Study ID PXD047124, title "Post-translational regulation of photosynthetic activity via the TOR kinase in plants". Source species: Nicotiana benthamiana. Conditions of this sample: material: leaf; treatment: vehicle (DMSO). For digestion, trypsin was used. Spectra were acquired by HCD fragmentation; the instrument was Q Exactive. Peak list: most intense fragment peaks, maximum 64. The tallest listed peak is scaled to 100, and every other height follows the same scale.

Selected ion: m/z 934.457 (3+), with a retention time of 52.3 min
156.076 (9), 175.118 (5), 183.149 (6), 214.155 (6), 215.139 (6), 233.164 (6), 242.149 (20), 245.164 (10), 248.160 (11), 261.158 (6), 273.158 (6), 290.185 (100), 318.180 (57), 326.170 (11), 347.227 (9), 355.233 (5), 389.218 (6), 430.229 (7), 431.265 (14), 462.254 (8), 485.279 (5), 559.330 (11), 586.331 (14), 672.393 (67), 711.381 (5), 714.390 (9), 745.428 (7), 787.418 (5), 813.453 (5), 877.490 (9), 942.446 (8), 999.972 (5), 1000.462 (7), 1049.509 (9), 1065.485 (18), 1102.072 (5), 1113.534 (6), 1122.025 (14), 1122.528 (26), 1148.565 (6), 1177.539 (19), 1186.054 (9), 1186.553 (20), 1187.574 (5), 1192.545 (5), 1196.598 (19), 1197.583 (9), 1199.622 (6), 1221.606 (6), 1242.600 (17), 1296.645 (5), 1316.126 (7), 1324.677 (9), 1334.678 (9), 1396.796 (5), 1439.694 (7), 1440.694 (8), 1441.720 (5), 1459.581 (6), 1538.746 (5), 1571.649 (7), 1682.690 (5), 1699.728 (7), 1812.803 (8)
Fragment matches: y2 (248.160); y3 (347.227); y4 (462.254); y6 (672.393); y7 (787.418); y9 (1049.509); y10 (1196.598); y11 (1324.677); y12 (1439.694); y16²⁺ (942.446); y17²⁺ (999.972); y19²⁺ (1122.025); y20²⁺ (1186.054); y21²⁺ (1242.600); y22²⁺ (1316.126); b2 (318.180); b3 (431.265); b4 (559.330); b9 (1148.565); b17²⁺ (1065.485); y20-NH3²⁺ (1177.539); a2 (290.185); int(IQ-CO) (214.155); int(FI-CO) (233.164); int(IQ) (242.149); int(FI) (261.158); int(DPL) (326.170); int(IQI) (355.233); int(FIQ) (389.218); y19²⁺ 13C (1122.528); y20²⁺ 13C (1186.553); y12 13C (1440.694)
Call: (cam)-LFIQIMDTEDVDKFDFDPLDVTK 0.80